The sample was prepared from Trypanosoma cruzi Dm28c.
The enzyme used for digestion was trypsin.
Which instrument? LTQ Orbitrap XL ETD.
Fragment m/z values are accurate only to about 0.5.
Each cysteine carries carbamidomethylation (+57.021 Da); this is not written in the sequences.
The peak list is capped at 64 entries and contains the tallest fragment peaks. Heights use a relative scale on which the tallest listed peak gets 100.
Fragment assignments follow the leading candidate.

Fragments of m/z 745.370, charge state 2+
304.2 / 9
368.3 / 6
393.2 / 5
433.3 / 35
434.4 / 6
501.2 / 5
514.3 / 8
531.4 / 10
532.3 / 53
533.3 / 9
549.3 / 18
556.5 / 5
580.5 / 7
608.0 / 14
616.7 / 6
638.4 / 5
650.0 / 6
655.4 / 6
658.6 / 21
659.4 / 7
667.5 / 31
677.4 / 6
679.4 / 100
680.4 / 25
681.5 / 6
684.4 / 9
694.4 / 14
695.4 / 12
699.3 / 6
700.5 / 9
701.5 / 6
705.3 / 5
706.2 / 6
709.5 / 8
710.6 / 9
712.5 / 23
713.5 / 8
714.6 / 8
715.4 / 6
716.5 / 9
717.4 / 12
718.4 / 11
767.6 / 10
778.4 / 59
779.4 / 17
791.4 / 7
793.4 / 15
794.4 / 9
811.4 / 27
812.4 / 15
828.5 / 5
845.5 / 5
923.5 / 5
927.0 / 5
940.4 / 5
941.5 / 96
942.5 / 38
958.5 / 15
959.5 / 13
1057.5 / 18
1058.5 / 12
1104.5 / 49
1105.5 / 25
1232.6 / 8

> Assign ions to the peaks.
304.2 = y2, 433.3 = y3, 532.3 = y4, 679.4 = y5, 778.4 = y6, 941.5 = y7, 1104.5 = y8, 1232.6 = y9, 667.5 = y10^2, 549.3 = b5, 712.5 = b6, 811.4 = b7, 958.5 = b8, 1057.5 = b9, 514.3 = y4-H2O, 923.5 = y7-H2O, 608.0 = y9-H2O^2, 368.3 = b4-H2O, 531.4 = b5-H2O, 694.4 = b6-H2O, 793.4 = b7-H2O, 940.4 = b8-H2O, 684.4 = a6, 434.4 = y3 iso1, 533.3 = y4 iso1, 680.4 = y5 iso1, 713.5 = b6 iso1, 779.4 = y6 iso1, 812.4 = b7 iso1, 942.5 = y7 iso1, 1058.5 = b9 iso1, 1105.5 = y8 iso1

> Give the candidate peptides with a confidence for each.
1) GVTQYYVFVEER (99%)

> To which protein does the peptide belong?
Probable eukaryotic initiation factor 4A (C3747_62g152, A0A2V2WSJ0), residues 243 to 254; the same sequence is also encoded elsewhere (other genes: 1).

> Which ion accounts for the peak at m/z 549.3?
m/z 549.3 is due to b5, that is, the first 5 residues (GVTQY), charge 1+.